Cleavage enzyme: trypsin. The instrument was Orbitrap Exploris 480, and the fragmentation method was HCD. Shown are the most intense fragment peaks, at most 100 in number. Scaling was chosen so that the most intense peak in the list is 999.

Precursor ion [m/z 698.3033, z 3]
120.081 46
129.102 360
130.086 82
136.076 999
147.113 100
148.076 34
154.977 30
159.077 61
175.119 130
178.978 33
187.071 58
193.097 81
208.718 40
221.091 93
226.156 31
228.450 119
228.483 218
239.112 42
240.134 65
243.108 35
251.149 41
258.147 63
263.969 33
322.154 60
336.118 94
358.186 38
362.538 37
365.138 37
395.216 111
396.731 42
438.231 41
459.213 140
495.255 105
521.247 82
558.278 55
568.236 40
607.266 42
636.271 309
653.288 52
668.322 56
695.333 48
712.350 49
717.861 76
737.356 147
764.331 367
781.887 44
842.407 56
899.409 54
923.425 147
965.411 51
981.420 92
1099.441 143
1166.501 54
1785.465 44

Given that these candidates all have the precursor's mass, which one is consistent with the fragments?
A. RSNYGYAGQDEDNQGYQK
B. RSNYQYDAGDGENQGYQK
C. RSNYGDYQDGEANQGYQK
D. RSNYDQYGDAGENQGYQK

It's D: RSNYDQYGDAGENQGYQK. The matched b and y ions number 7 for A, 8 for B, 7 for C and 11 for D.

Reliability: secure, 99%
Interpreted peaks:
m/z 147.113: y1
m/z 438.231: y3
m/z 495.255: y4
m/z 737.356: y6
m/z 923.425: y8
m/z 1166.501: y11
m/z 358.186: b3
m/z 521.247: b4
m/z 636.271: b5
m/z 764.331: b6
m/z 1099.441: b9
m/z 129.102: y1-H2O
m/z 130.086: y1-NH3
m/z 258.147: y2-NH3
m/z 159.077: int DA-CO
m/z 187.071: int DA
m/z 193.097: int YG-CO
m/z 221.091: int YG
m/z 243.108: int NQ
m/z 336.118: int YGD
m/z 136.076: Y immonium